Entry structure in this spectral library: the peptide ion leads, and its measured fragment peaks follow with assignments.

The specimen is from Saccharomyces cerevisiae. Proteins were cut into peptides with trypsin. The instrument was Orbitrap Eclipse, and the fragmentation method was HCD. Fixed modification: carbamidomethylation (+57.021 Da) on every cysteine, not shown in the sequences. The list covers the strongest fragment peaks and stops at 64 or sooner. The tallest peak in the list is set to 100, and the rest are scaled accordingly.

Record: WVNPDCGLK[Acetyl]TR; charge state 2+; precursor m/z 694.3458
> m_z 126.091 | abundance 30 | ion imm. K(ac)-NH3
> m_z 130.065 | abundance 6
> m_z 136.076 | abundance 3
> m_z 159.092 | abundance 26 | ion imm. W
> m_z 170.060 | abundance 7
> m_z 173.129 | abundance 21
> m_z 174.161 | abundance 3
> m_z 175.119 | abundance 13 | ion y1
> m_z 181.562 | abundance 7
> m_z 181.572 | abundance 4
> m_z 186.128 | abundance 5
> m_z 187.087 | abundance 4
> m_z 201.124 | abundance 19
> m_z 213.139 | abundance 5
> m_z 241.134 | abundance 17
> m_z 243.135 | abundance 3
> m_z 246.145 | abundance 3
> m_z 256.203 | abundance 5 | ion internal-LK[Acetyl]-CO
> m_z 258.161 | abundance 59 | ion a2
> m_z 269.129 | abundance 5
> m_z 276.168 | abundance 6 | ion y2
> m_z 284.198 | abundance 15 | ion internal-LK[Acetyl]
> m_z 286.156 | abundance 22 | ion b2
> m_z 296.141 | abundance 3
> m_z 314.209 | abundance 5
> m_z 345.226 | abundance 7
> m_z 366.146 | abundance 8
> m_z 383.172 | abundance 11 | ion b3-NH3
> m_z 393.214 | abundance 6
> m_z 400.199 | abundance 14 | ion b3
> m_z 431.266 | abundance 9
> m_z 446.273 | abundance 12 | ion y3
> m_z 474.268 | abundance 9
> m_z 484.315 | abundance 4
> m_z 494.749 | abundance 28 | ion y8²⁺
> m_z 502.302 | abundance 3
> m_z 514.772 | abundance 5
> m_z 534.745 | abundance 9
> m_z 537.283 | abundance 5
> m_z 542.766 | abundance 4 | ion y9-H2O²⁺
> m_z 551.770 | abundance 8 | ion y9²⁺
> m_z 587.353 | abundance 5
> m_z 593.826 | abundance 4
> m_z 616.379 | abundance 12 | ion y5
> m_z 650.363 | abundance 5
> m_z 676.404 | abundance 24
> m_z 685.831 | abundance 5 | ion precursor-NH3²⁺
> m_z 701.396 | abundance 12
> m_z 749.432 | abundance 5
> m_z 776.410 | abundance 36 | ion y6
> m_z 816.422 | abundance 15
> m_z 891.436 | abundance 13 | ion y7
> m_z 903.454 | abundance 68
> m_z 919.538 | abundance 7
> m_z 967.542 | abundance 3
> m_z 988.490 | abundance 100 | ion y8
> m_z 1028.536 | abundance 7
> m_z 1073.560 | abundance 29
> m_z 1085.509 | abundance 6 | ion y9-NH3
> m_z 1102.533 | abundance 68 | ion y9
> m_z 1113.502 | abundance 7
> m_z 1186.645 | abundance 12
> m_z 1201.601 | abundance 10 | ion y10
> m_z 1212.568 | abundance 9
Assignment confidence: 0.99

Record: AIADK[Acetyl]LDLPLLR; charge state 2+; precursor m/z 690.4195
> m_z 120.081 | abundance 50
> m_z 126.092 | abundance 82 | ion imm. K(ac)-NH3
> m_z 136.076 | abundance 32
> m_z 157.134 | abundance 83 | ion a2
> m_z 175.120 | abundance 36 | ion y1
> m_z 181.562 | abundance 49
> m_z 181.572 | abundance 25
> m_z 185.129 | abundance 48 | ion b2
> m_z 199.108 | abundance 7
> m_z 228.135 | abundance 8
> m_z 250.119 | abundance 31
> m_z 251.139 | abundance 10
> m_z 256.167 | abundance 9 | ion b3
> m_z 259.109 | abundance 13
> m_z 278.114 | abundance 14
> m_z 284.198 | abundance 7 | ion internal-K[Acetyl]L
> m_z 286.141 | abundance 19 | ion internal-DK[Acetyl]
> m_z 288.204 | abundance 10 | ion y2
> m_z 294.953 | abundance 25
> m_z 300.157 | abundance 8 | ion internal-IAD
> m_z 345.225 | abundance 7
> m_z 349.152 | abundance 8
> m_z 357.178 | abundance 42 | ion internal-ADK[Acetyl]
> m_z 371.194 | abundance 8 | ion b4
> m_z 390.206 | abundance 8
> m_z 399.224 | abundance 12 | ion internal-DK[Acetyl]L
> m_z 414.204 | abundance 10
> m_z 424.257 | abundance 7
> m_z 428.216 | abundance 11
> m_z 470.261 | abundance 13 | ion internal-IADK[Acetyl]
> m_z 498.341 | abundance 65 | ion y4
> m_z 501.235 | abundance 12
> m_z 505.325 | abundance 8 | ion y8²⁺
> m_z 505.825 | abundance 10 | ion y8²⁺ iso1
> m_z 515.332 | abundance 20
> m_z 541.300 | abundance 14 | ion b5
> m_z 611.425 | abundance 55 | ion y5
> m_z 614.318 | abundance 11
> m_z 628.415 | abundance 38
> m_z 667.342 | abundance 12
> m_z 677.951 | abundance 13
> m_z 678.939 | abundance 15
> m_z 692.409 | abundance 11
> m_z 704.326 | abundance 8
> m_z 726.452 | abundance 100 | ion y6
> m_z 769.413 | abundance 7 | ion b7
> m_z 836.376 | abundance 7
> m_z 839.535 | abundance 81 | ion y7
> m_z 841.405 | abundance 59
> m_z 841.526 | abundance 14
> m_z 842.525 | abundance 21
> m_z 921.478 | abundance 17
> m_z 940.472 | abundance 16
> m_z 954.542 | abundance 7
> m_z 970.570 | abundance 10
> m_z 971.575 | abundance 17
> m_z 984.451 | abundance 8
> m_z 992.516 | abundance 31
> m_z 1009.639 | abundance 32 | ion y8
> m_z 1014.514 | abundance 8
> m_z 1053.560 | abundance 12
> m_z 1105.602 | abundance 8
> m_z 1124.666 | abundance 41 | ion y9
> m_z 1195.706 | abundance 75 | ion y10
Assignment confidence: 0.99

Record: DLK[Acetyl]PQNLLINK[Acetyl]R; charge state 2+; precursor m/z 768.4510
> m_z 136.076 | abundance 2
> m_z 143.118 | abundance 3 | ion imm. K(ac)
> m_z 147.113 | abundance 2
> m_z 171.113 | abundance 2
> m_z 175.119 | abundance 7 | ion y1
> m_z 181.561 | abundance 7
> m_z 181.571 | abundance 6
> m_z 187.145 | abundance 2
> m_z 199.181 | abundance 5 | ion internal-LL-CO
> m_z 201.124 | abundance 7 | ion a2
> m_z 212.104 | abundance 2
> m_z 226.120 | abundance 6 | ion internal-PQ
> m_z 227.176 | abundance 2 | ion internal-LL
> m_z 229.119 | abundance 5 | ion b2
> m_z 239.115 | abundance 2
> m_z 242.151 | abundance 3
> m_z 246.146 | abundance 2
> m_z 316.109 | abundance 3
> m_z 340.163 | abundance 4 | ion internal-PQN
> m_z 343.162 | abundance 2
> m_z 345.225 | abundance 2 | ion y2
> m_z 373.282 | abundance 3
> m_z 381.214 | abundance 3 | ion b3-H2O
> m_z 399.225 | abundance 23 | ion b3
> m_z 437.288 | abundance 2
> m_z 453.247 | abundance 4 | ion internal-PQNL
> m_z 459.269 | abundance 8 | ion y3
> m_z 465.283 | abundance 5
> m_z 560.829 | abundance 4 | ion y9-NH3²⁺
> m_z 566.332 | abundance 2 | ion internal-PQNLL
> m_z 569.342 | abundance 15 | ion y9²⁺
> m_z 572.353 | abundance 9 | ion y4
> m_z 596.795 | abundance 3
> m_z 597.292 | abundance 3
> m_z 633.401 | abundance 3
> m_z 654.395 | abundance 5 | ion y10²⁺
> m_z 655.298 | abundance 2
> m_z 685.437 | abundance 13 | ion y5
> m_z 719.295 | abundance 2
> m_z 751.351 | abundance 2
> m_z 798.522 | abundance 6 | ion y6
> m_z 799.458 | abundance 3
> m_z 823.448 | abundance 2
> m_z 854.386 | abundance 4
> m_z 863.457 | abundance 5
> m_z 912.565 | abundance 13 | ion y7
> m_z 914.485 | abundance 7
> m_z 938.475 | abundance 3
> m_z 967.467 | abundance 2
> m_z 978.484 | abundance 12
> m_z 995.497 | abundance 5
> m_z 1027.568 | abundance 2
> m_z 1029.513 | abundance 2
> m_z 1040.622 | abundance 5 | ion y8
> m_z 1068.517 | abundance 4
> m_z 1091.564 | abundance 2
> m_z 1109.541 | abundance 5
> m_z 1120.650 | abundance 5 | ion y9-NH3
> m_z 1137.676 | abundance 100 | ion y9
> m_z 1192.580 | abundance 6
> m_z 1197.560 | abundance 5
> m_z 1210.594 | abundance 3
> m_z 1211.592 | abundance 3
> m_z 1367.660 | abundance 3
Assignment confidence: 0.90